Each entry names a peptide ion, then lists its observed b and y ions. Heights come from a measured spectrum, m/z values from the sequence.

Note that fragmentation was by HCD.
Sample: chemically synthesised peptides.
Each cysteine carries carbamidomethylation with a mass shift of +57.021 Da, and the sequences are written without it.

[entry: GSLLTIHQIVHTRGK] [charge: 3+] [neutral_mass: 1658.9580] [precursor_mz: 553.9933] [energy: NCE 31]
ProductMz | Abundance % | ion
:--- | :--- | :---
145.061 | 4 | b2
147.113 | 3 | y1
258.145 | 12 | b3
299.675 | 4 | y5 2+
349.209 | 1 | y6 2+
371.229 | 3 | b4
461.283 | 9 | y4
469.780 | 5 | y8 2+
538.310 | 46 | y9 2+
594.852 | 28 | y10 2+
598.342 | 17 | y5
600.348 | 2 | b11 2+
645.375 | 100 | y11 2+
697.410 | 13 | y6
701.917 | 81 | y12 2+
758.460 | 22 | y13 2+
810.494 | 11 | y7
850.478 | 3 | b8
938.553 | 14 | y8
963.562 | 2 | b9
1075.612 | 5 | y9

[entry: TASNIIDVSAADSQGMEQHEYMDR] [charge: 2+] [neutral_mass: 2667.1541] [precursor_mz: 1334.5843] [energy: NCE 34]
ProductMz | Abundance % | ion
:--- | :--- | :---
173.092 | 58 | b2
175.119 | 85 | y1
374.167 | 53 | b4
421.186 | 31 | y3
487.251 | 100 | b5
584.250 | 54 | y4
713.292 | 40 | y5
715.362 | 34 | b7
850.351 | 40 | y6
978.410 | 50 | y7
1107.452 | 26 | y8
1295.514 | 64 | y10
1423.573 | 28 | y11
1510.605 | 67 | y12
1625.632 | 45 | y13
1696.669 | 33 | y14
1767.706 | 28 | y15
1854.738 | 67 | y16
1953.807 | 34 | y17

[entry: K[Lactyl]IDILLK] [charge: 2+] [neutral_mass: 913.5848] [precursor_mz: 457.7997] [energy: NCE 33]
ProductMz | Abundance % | ion
:--- | :--- | :---
147.113 | 88 | y1
260.197 | 82 | y2
314.207 | 33 | b2
373.281 | 37 | y3
429.234 | 88 | b3
486.365 | 19 | y4
542.318 | 41 | b4
601.392 | 100 | y5
714.476 | 49 | y6

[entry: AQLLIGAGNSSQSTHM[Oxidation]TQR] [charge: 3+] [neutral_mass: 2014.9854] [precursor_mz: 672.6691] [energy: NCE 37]
ProductMz | Abundance % | ion
:--- | :--- | :---
175.119 | 15 | y1
200.103 | 100 | b2
303.178 | 6 | y2
313.187 | 62 | b3
404.225 | 13 | y3
426.271 | 10 | b4
546.249 | 3 | y9 2+
551.261 | 7 | y4
589.765 | 4 | y10 2+
646.786 | 2 | y11 2+
675.297 | 6 | y12 2+
688.320 | 9 | y5
710.815 | 4 | y13 2+
739.326 | 17 | y14 2+
789.367 | 6 | y6
795.868 | 7 | y15 2+
852.410 | 1 | y16 2+
876.399 | 14 | y7
1004.458 | 6 | y8
1091.490 | 7 | y9
1178.522 | 5 | y10
1292.565 | 1 | y11
1349.586 | 2 | y12
1477.645 | 2 | y14

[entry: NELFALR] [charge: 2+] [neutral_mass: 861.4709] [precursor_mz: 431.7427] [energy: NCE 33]
ProductMz | Abundance % | ion
:--- | :--- | :---
175.119 | 54 | y1
244.093 | 30 | b2
253.658 | 2 | y4 2+
288.203 | 20 | y2
357.177 | 9 | b3
359.240 | 39 | y3
506.309 | 100 | y4
619.393 | 73 | y5
748.435 | 8 | y6

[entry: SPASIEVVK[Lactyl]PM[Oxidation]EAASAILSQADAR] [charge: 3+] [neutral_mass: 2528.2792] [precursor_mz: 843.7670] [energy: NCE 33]
ProductMz | Abundance % | ion
:--- | :--- | :---
175.119 | 100 | y1
181.095 | 26 | y3 2+
185.092 | 22 | b2
246.156 | 89 | y2
256.129 | 65 | b3
343.161 | 30 | b4
361.183 | 30 | y3
432.220 | 11 | y4
492.274 | 18 | b9 2+
540.800 | 8 | b10 2+
560.279 | 34 | y5
585.288 | 26 | b6
647.311 | 97 | y6
684.356 | 27 | b7
760.395 | 96 | y7
773.880 | 7 | y15 2+
783.425 | 79 | b8
873.479 | 56 | y8
944.516 | 30 | y9
983.541 | 76 | b9
1031.548 | 62 | y10
1049.540 | 8 | b20 2+
1102.585 | 32 | y11
1142.573 | 10 | b22 2+
1173.622 | 20 | y12
1302.665 | 13 | y13

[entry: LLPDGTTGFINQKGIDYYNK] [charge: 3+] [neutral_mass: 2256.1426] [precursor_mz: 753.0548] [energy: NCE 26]
ProductMz | Abundance % | ion
:--- | :--- | :---
227.175 | 23 | b2
261.156 | 7 | y2
424.219 | 2 | y3
587.282 | 12 | y4
621.809 | 2 | y10 2+
702.309 | 2 | y5
780.396 | 9 | y13 2+
830.920 | 14 | y14 2+
872.415 | 12 | y7
909.955 | 28 | y16 2+
967.468 | 23 | y17 2+
1000.510 | 2 | y8
1015.995 | 100 | y18 2+
1242.611 | 5 | y10

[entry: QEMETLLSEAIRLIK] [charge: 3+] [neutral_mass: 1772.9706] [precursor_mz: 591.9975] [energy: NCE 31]
ProductMz | Abundance % | ion
:--- | :--- | :---
147.113 | 28 | y1
187.144 | 8 | y3 2+
258.108 | 15 | b2
260.197 | 9 | y2
357.255 | 7 | y6 2+
373.281 | 4 | y3
421.777 | 10 | y7 2+
465.293 | 43 | y8 2+
521.835 | 61 | y9 2+
529.382 | 12 | y4
578.377 | 44 | y10 2+
628.900 | 100 | y11 2+
642.466 | 16 | y5
693.422 | 84 | y12 2+
713.503 | 27 | y6
732.323 | 4 | b6
758.942 | 67 | y13 2+
814.440 | 6 | b14 2+
823.463 | 15 | y14 2+
842.546 | 24 | y7
929.578 | 79 | y8
1042.662 | 25 | y9
1155.746 | 4 | y10
1256.794 | 2 | y11

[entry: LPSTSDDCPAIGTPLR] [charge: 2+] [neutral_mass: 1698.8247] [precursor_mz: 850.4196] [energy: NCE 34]
ProductMz | Abundance % | ion
:--- | :--- | :---
175.119 | 100 | y1
211.144 | 25 | b2
288.203 | 9 | y2
298.176 | 14 | b3
385.256 | 20 | y3
543.325 | 49 | y5
656.409 | 11 | y6
716.310 | 9 | b7
793.878 | 10 | y15 2+
824.499 | 67 | y8
984.530 | 49 | y9
1044.430 | 10 | b10
1099.556 | 26 | y10
1214.583 | 14 | y11
1301.615 | 54 | y12
1402.663 | 14 | y13
1489.695 | 34 | y14

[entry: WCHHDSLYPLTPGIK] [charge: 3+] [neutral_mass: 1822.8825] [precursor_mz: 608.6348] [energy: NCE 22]
ProductMz | Abundance % | ion
:--- | :--- | :---
347.117 | 2 | b2
363.231 | 59 | y7 2+
368.635 | 3 | b5 2+
412.151 | 4 | b6 2+
414.271 | 6 | y4
444.763 | 17 | y8 2+
468.693 | 27 | b7 2+
515.319 | 5 | y5
550.224 | 99 | b8 2+
598.751 | 4 | b9 2+
628.403 | 7 | y6
655.293 | 2 | b10 2+
705.817 | 2 | b11 2+
725.456 | 100 | y7
736.262 | 2 | b5
739.394 | 6 | y13 2+
819.409 | 4 | y14 2+
823.294 | 2 | b6
888.519 | 10 | y8
936.378 | 17 | b7
1099.441 | 22 | b8